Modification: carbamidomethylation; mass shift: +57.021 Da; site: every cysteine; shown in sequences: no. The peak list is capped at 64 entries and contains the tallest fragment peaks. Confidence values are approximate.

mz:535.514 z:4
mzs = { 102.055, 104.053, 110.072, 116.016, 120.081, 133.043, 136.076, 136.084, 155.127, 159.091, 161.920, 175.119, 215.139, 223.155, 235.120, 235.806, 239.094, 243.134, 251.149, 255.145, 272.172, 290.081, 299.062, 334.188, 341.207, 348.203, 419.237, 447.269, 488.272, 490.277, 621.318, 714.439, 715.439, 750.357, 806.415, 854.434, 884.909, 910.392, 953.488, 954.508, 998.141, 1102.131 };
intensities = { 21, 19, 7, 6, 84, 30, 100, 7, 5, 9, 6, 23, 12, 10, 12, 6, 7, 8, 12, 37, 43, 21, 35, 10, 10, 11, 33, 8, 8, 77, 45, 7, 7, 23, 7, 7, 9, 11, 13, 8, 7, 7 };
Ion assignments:
175.119  y1 +R
272.172  y2 +P
419.237  y3 +F
490.277  y4 +A
621.318  y5 +M
750.357  y6 +E
910.392  y7 +C
334.188  b3 +VPH
447.269  b4 +I
806.415  b7 +PFD
953.488  b8 +F
255.145  y2-NH3
223.155  internal HI-CO
235.120  internal PH
251.149  internal HI
290.081  internal CE
348.203  internal PHI
102.055  immonium E
104.053  immonium M
110.072  immonium H
120.081  immonium F
133.043  immonium C(cam)
136.076  immonium Y
Interpretation: VPHIPFDFYLCEMAFPR
Certainty: 0.99
Explained intensity: 79%
Bonds covered: 11 of 16

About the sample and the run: Taxonomy: Homo sapiens. Recorded for this sample: material: prostate tissue, FFPE radical prostatectomy; extract: whole cell protein extract, FASP digest; method: super-SILAC spike-in, SAX fractionation, Q Exactive. For these spectra the fragmentation method was HCD.